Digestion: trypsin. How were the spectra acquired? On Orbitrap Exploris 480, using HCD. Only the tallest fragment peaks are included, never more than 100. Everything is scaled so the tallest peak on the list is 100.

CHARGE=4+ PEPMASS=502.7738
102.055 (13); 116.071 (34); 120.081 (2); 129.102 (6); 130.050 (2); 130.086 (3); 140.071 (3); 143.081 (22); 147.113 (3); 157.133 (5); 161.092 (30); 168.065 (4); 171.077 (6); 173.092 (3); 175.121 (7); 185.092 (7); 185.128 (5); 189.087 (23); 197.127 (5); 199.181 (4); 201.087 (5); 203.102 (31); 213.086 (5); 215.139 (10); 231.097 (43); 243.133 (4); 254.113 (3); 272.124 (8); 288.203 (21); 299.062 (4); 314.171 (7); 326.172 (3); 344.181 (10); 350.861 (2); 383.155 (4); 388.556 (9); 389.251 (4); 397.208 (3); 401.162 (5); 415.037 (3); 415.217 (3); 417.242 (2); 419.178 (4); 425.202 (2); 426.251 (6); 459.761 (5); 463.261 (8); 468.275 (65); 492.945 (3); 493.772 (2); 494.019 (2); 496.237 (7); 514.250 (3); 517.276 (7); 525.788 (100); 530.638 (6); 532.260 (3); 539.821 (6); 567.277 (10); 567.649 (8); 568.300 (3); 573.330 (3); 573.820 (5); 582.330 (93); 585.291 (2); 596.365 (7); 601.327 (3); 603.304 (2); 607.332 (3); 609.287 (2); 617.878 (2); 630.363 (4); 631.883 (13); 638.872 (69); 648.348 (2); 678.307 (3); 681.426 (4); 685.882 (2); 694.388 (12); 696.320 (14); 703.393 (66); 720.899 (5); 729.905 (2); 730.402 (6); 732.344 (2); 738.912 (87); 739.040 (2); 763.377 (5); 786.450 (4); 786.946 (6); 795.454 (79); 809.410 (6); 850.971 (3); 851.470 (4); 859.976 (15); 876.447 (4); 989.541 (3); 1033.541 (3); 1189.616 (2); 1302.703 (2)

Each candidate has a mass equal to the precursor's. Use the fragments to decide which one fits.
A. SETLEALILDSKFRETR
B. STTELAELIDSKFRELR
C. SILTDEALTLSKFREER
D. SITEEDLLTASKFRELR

B, that is, STTELAELIDSKFRELR.

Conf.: very strong
Assigned peaks:
- Imm-E, 102.055
- Imm-F, 120.081
- internal LA-CO, 157.133
- a2, 161.092
- b2-H2O, 171.077
- internal AE-CO, 173.092
- y1, 175.121
- internal TT-H2O, 185.092
- internal LA, 185.128
- b2, 189.087
- internal AE, 201.087
- internal TT, 203.102
- internal TE-H2O, 213.086
- internal EL-CO, 215.139
- internal TE, 231.097
- internal EL, 243.133
- b3-H2O, 272.124
- y2, 288.203
- internal ELA, 314.171
- internal TEL-H2O, 326.172
- internal TEL, 344.181
- y8^3, 350.861
- y9^3, 388.556
- b4-H2O, 401.162
- internal TELA, 415.217
- y3, 417.242
- b4, 419.178
- y10^3, 426.251
- y7-NH3^2, 459.761
- y7^2, 468.275
- y12^3, 492.945
- b5-H2O, 514.250
- y8-NH3^2, 517.276
- y8^2, 525.788
- y13^3, 530.638
- b5, 532.260
- y9-H2O^2, 573.330
- y9-NH3^2, 573.820
- y9^2, 582.330
- b6-H2O, 585.291
- b6, 603.304
- y15^3, 607.332
- y10-NH3^2, 630.363
- y10^2, 638.872
- y11-H2O^2, 694.388
- y11^2, 703.393
- y12-H2O^2, 729.905
- y12-NH3^2, 730.402
- b7, 732.344
- y12^2, 738.912
- y13-H2O^2, 786.450
- y13-NH3^2, 786.946
- y13^2, 795.454
- y14-H2O^2, 850.971
- y14-NH3^2, 851.470
- y14^2, 859.976
- y8-NH3, 1033.541